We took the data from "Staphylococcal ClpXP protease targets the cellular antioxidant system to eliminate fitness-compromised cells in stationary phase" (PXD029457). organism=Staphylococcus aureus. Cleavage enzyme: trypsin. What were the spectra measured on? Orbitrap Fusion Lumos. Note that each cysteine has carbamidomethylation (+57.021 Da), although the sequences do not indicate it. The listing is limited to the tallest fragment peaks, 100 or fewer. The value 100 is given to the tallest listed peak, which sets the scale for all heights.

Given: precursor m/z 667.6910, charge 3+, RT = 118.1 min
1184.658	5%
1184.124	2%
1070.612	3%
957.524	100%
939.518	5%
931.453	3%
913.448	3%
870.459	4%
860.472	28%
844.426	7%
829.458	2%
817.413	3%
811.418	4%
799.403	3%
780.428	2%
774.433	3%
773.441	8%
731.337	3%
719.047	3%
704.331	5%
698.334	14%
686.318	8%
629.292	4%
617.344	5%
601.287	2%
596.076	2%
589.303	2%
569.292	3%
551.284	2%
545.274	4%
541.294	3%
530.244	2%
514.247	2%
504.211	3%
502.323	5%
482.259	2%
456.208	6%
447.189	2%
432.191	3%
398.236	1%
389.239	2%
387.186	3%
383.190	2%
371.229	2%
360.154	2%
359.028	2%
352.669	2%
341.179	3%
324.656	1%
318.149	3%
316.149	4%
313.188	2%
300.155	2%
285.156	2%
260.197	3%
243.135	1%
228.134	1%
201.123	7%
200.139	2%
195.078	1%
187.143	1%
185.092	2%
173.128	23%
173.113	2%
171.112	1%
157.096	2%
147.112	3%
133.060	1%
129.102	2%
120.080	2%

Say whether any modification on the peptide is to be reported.
Yes, the peptide has oxidation on M6.

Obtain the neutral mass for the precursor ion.
2000.051 Da; that is (m/z − 1.00728) times 3.

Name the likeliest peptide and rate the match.
TVDALM[+15.9949]GLNLPSGVDIEIK
Reliability: 0.99
Could also be: none

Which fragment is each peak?
  147.112 y1
  260.197 y2
  389.239 y3
  502.323 y4
  617.344 y5
  773.441 y7
  860.472 y8
  957.524 y9
  1070.612 y10
  1184.658 y11
  201.123 b2
  316.149 b3
  387.186 b4
  704.331 b7
  817.413 b8
  931.453 b9
  129.102 y1-H2O
  371.229 y3-H2O
  939.518 y9-H2O
  482.259 b5-H2O
  629.292 b6-H2O
  686.318 b7-H2O
  799.403 b8-H2O
  913.448 b9-H2O
  173.128 a2
  157.096 internal GV
  171.112 internal GL
  185.092 internal PS
  200.139 internal LN-CO
  228.134 internal LN
  243.135 internal IE
  285.156 internal GLN
  300.155 internal DAL
  318.149 internal LM[+15.9949]G
  341.179 internal PSGV
  398.236 internal GLNL
  432.191 internal M[+15.9949]GLN
  447.189 internal DALM[+15.9949]
  456.208 internal PSGVD
  569.292 internal PSGVDI

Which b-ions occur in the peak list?
b2, b3, b4, b7, b8 and b9.